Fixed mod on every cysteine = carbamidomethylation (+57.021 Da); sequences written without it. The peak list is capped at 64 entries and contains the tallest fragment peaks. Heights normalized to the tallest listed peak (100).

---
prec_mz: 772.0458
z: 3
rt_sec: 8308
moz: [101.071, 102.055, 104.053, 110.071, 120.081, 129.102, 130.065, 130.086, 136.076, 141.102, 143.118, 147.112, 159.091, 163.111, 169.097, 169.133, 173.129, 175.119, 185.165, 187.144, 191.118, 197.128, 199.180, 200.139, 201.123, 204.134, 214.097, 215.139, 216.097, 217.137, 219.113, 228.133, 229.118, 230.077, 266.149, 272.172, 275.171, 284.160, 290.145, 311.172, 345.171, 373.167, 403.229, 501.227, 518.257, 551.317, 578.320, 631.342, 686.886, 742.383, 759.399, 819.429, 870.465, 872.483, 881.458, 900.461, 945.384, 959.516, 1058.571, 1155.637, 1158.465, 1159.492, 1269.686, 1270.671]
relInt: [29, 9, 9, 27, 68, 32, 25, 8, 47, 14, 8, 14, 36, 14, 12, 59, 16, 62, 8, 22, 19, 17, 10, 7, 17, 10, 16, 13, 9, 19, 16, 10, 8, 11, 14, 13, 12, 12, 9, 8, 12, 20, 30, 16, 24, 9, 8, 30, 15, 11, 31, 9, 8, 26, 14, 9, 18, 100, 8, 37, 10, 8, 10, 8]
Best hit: WWQSQNDVNPVSLQLDLDR picked at isotope +1
Certainty: 50%
Lower-ranked matches: WWQSQNDVN(deam)PVSLQLDLDR 35%
The 1 Da shift has two readings: isotope or deamidation.
Protein's organism: Homo sapiens
Neutral mass: 2313.116 Da (M+1 peak)
Explained peaks for the leading candidate: Q immonium (101.071); W immonium (159.091); y1 (175.119); PVS-H2O internal (266.149); PVS internal (284.160); y2 (290.145); VNP internal (311.172); a2 (345.171); b2 (373.167); y3 (403.229); b3 (501.227); y4 (518.257); y10++ (578.320); y5 (631.342); y13++ (742.383); y6 (759.399); y7 (872.483); b7 (945.384); y8 (959.516); y10 (1155.637); y11 (1269.686)

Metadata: Organism: Homo sapiens. enzyme=trypsin. Fragmentation mode: HCD.